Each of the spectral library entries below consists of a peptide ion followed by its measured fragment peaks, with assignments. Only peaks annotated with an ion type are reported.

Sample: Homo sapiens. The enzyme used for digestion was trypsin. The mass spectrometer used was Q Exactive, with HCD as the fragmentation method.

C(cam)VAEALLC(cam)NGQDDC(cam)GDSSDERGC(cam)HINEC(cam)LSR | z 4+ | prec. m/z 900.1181
133.043,24 a1
201.087,13 int. AE
232.111,100 a2
260.106,46 b2
272.124,27 int. AEA
274.121,9 int. LC(cam)
275.080,9 int. C(cam)N
331.143,28 b3
385.207,12 int. AEAL
460.186,14 b4
531.222,16 b5
644.306,16 b6
765.847,32 y12^2+
778.348,13 y6
910.393,32 y15^2+
947.693,15 y24^3+
985.387,9 y25^3+
985.719,19 y25^3+ isotope
996.416,21 y17^2+
1076.430,25 y18^2+
1133.946,26 y19^2+
1191.457,30 y20^2+
1283.998,17 y22^2+
1341.023,17 y23^2+
1412.519,9 y24-NH3^2+
1421.033,19 y24^2+
Est. probability: 99%

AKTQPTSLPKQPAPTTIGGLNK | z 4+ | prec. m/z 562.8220
101.071,17 immonium Q
129.102,100 y1-H2O
147.112,17 y1
171.112,14 int. IG
200.139,21 b2
226.118,12 int. QP
226.155,23 int. PK
230.113,14 int. TQ
261.155,22 y2
354.213,15 int. PKQ
429.245,13 b4
431.262,15 y4
450.760,21 y9^2+
488.282,86 y5
522.303,19 int. PKQPA
581.831,26 b11-H2O^2+
590.836,68 b11^2+
601.366,28 y6
674.882,20 b13^2+
702.411,36 y7
714.377,12 b7
803.459,18 y8
827.459,30 b8
882.502,17 y9-H2O
900.513,57 y9
1052.607,20 b10
Est. probability: 99%